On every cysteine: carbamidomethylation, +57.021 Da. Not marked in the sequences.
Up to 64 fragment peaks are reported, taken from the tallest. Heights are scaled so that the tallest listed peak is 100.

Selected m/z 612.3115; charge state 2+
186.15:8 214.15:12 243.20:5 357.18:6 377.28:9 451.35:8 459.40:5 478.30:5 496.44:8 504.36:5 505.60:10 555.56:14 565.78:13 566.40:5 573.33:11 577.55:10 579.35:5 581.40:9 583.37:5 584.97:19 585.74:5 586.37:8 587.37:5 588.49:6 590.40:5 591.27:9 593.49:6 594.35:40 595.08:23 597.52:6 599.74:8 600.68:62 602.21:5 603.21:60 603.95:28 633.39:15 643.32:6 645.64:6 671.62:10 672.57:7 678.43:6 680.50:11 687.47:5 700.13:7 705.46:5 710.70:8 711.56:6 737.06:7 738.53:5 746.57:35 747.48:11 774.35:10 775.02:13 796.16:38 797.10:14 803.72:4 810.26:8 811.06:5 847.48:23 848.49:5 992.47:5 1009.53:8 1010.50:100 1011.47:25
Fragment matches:
504.36  y4
633.39  y5 +E
746.57  y6 +I
847.48  y7 +T
1010.50  y8 +Y
555.56  y9(2+) +V
214.15  b2 +NV
377.28  b3 +Y
478.30  b4 +T
591.27  b5 +I
357.18  y3-H2O
992.47  y8-H2O
573.33  b5-H2O
186.15  a2
603.21  precursor-H2O(2+)
747.48  y6 isotope
848.49  y7 isotope
1011.47  y8 isotope
Leading candidate: NVYTIEEVEK (99%)
Molecular formula: C54H86N12O20 | Precursor error: +0.3 ppm | Matched intensity: 42% | Bonds covered: 6 of 9 | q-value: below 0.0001 | Precursor neutral mass: 1222.608 Da | Order taken from the database: E7-K10

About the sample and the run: The analysed material came from Magallana gigas. Recorded for this sample: material: gill mitochondria; extract: phosphoprotein-enriched mitochondrial proteins. Peptides were generated by digestion with trypsin. Fragment masses are of low resolution, good to about 0.5 m/z.